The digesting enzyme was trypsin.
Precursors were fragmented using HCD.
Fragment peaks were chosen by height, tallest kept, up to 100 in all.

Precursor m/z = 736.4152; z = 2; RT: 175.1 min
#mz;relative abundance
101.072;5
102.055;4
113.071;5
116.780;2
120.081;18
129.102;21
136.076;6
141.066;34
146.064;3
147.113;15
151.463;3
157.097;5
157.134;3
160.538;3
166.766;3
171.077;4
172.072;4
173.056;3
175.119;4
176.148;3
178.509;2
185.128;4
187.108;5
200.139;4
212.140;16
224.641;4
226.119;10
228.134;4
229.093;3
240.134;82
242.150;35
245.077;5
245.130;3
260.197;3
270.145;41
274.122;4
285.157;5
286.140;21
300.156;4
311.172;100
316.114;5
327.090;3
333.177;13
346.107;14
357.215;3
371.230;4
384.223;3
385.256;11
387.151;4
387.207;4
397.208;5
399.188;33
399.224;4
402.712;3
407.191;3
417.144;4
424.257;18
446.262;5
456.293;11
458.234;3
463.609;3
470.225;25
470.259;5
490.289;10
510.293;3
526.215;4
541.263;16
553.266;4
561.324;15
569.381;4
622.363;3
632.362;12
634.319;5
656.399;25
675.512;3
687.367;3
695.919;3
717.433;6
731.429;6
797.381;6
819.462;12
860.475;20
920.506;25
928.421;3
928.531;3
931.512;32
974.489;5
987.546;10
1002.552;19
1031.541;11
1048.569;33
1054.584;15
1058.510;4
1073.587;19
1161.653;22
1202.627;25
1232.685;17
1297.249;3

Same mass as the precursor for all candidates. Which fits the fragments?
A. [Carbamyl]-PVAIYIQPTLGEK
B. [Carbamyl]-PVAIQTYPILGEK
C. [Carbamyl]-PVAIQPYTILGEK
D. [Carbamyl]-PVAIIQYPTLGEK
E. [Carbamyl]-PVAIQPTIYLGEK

B
The number of matched b and y ions is 10 for A, 13 for B, 11 for C, 10 for D and 11 for E.

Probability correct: 99%
Peaks accounted for: imm(Q) = 101.072; imm(E) = 102.055; a1 = 113.071; y1-H2O = 129.102; imm(Y) = 136.076; b1 = 141.066; y1 = 147.113; int AI-CO = 157.134; int AI = 185.128; a2 = 212.140; b2 = 240.134; int IQ = 242.150; int LGE = 300.156; b3 = 311.172; y3 = 333.177; b4 = 424.257; y4 = 446.262; int PILGE = 510.293; y6 = 656.399; y7 = 819.462; y8 = 920.506; y9-NH3 = 1031.541; y9 = 1048.569; y10 = 1161.653; y11 = 1232.685